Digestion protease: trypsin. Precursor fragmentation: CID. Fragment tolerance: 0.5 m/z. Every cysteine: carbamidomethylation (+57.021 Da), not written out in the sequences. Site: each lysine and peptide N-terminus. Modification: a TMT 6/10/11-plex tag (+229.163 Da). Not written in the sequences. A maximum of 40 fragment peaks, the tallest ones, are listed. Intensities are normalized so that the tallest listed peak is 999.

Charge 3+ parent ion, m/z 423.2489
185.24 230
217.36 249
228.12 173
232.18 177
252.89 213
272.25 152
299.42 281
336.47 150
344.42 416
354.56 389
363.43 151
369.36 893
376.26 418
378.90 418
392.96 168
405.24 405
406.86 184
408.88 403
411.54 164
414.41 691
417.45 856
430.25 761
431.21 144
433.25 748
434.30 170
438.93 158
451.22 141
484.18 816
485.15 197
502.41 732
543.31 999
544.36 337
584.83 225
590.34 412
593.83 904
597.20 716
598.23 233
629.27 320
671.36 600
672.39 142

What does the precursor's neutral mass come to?
The value is 1266.725 Da, the product of (m/z − 1.00728) and 3.

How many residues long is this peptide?
Residue count: 9.

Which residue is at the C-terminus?
Arginine, i.e. R.

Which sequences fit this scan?
SLLQLDHGR
How sure: 99%

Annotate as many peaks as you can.
185.24: y3^2+ | 232.18: y2 | 272.25: b3^2+ | 299.42: y5^2+ | 336.47: b4^2+ | 363.43: y6^2+ | 392.96: b5^2+ | 417.45: prec-H2O^3+ | 430.25: b2 | 431.21: b2 M+1 | 484.18: y4 | 485.15: y4 M+1 | 543.31: b3 | 544.36: b3 M+1 | 597.20: y5 | 598.23: y5 M+1 | 671.36: b4 | 672.39: b4 M+1

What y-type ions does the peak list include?
y2, y3, y4, y5 and y6.

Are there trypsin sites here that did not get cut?
Count: 0.

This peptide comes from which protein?
Rho GTPase-activating protein 5 (ARHGAP5, Q13017), residues 575 to 583.